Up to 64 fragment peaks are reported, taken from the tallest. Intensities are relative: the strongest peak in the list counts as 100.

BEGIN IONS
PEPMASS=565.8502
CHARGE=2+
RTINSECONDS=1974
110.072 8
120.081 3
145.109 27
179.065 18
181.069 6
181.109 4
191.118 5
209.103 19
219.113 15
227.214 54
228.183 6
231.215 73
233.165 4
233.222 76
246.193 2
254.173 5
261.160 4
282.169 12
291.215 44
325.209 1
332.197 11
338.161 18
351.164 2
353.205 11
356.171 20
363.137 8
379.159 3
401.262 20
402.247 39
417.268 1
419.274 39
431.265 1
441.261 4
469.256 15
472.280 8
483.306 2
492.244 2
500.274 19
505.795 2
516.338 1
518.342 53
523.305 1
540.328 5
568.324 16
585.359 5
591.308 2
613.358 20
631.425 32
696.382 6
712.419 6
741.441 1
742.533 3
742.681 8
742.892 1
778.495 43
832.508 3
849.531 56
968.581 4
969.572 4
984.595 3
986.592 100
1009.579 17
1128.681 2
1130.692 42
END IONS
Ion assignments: y1 = 291.215, y2 = 419.274, y3 = 518.342, y4 = 631.425, y5 = 778.495, y6 = 849.531, b1 = 282.169, b2 = 353.205, b3 = 500.274, b4 = 613.358, y2-H2O = 401.262, y2-NH3 = 402.247, y6-NH3 = 832.508, a1 = 254.173, a2 = 325.209, a3 = 472.280, precursor = 1130.692, AFL internal = 332.197, AFLV internal = 431.265, immonium H = 110.072, immonium F = 120.081, whole tag = 145.109
Peptide call: [iTRAQ4plex]-HAFLVQK[iTRAQ4plex]
Certainty: near certain
Formula: C48[13C]6H87N13[15N]2O11 | Mass error: +0.6 ppm | Cleavages seen: 6 of 6 | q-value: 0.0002 | Stretches of unproven order: none

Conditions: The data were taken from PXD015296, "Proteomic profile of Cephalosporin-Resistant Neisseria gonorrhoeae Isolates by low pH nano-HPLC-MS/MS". Taxon: Neisseria gonorrhoeae. Conditions of this sample: material: cells; medium: GC agar; time: 20 h growth; extract: whole-cell lysate, tryptic peptides; itraq channels: reference strain ATCC 49226 (114) and three cephalosporin-resistant clinical isolates (115, 116, 117). Enzyme: trypsin. Instrument for these spectra: Q Exactive.